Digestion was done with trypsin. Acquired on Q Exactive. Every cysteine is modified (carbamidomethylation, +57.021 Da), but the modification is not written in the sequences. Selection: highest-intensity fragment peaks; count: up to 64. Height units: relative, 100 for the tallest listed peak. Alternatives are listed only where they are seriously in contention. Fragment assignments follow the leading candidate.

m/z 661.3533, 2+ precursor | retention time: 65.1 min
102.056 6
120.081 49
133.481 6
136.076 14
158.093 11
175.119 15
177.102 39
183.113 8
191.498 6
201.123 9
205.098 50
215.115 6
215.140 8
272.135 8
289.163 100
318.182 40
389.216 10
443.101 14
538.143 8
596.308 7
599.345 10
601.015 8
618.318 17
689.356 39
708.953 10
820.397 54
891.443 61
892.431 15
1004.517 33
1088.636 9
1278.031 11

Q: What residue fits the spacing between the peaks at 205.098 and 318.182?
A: The residue matching the gap of 113.084 is leucine or isoleucine (L/I), residue mass 113.084.

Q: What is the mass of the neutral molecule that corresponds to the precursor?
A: (m/z − 1.00728) × 2 = 1320.692 Da.

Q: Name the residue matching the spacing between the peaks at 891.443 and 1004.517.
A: The spacing comes out at 113.074. That corresponds to leucine or isoleucine (L/I), residue mass 113.084.

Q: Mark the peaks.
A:
- 175.119: y1
- 289.163: y3
- 618.318: y6
- 689.356: y7
- 820.397: y8
- 891.443: y9
- 1004.517: y10
- 205.098: b2
- 318.182: b3
- 158.093: y1-NH3
- 215.115: y2-NH3
- 272.135: y3-NH3
- 177.102: a2
- 215.140: int. TL
- 120.081: imm(F)

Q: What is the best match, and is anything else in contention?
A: GFIIAMATLDGGR 99%

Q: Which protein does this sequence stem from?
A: Cyclohex-1-ene-1-carbonyl-CoA dehydrogenase (HMPREF9195_00088, A0AA87THK4, Treponema medium), residues 236 to 248.

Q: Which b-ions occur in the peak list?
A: b2 and b3.

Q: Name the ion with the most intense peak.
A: m/z 289.163 is y3: the last 3 residues (GGR), charge 1+.

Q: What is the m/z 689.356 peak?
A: m/z 689.356 = y7; the last 7 residues (ATLDGGR), charge 1+.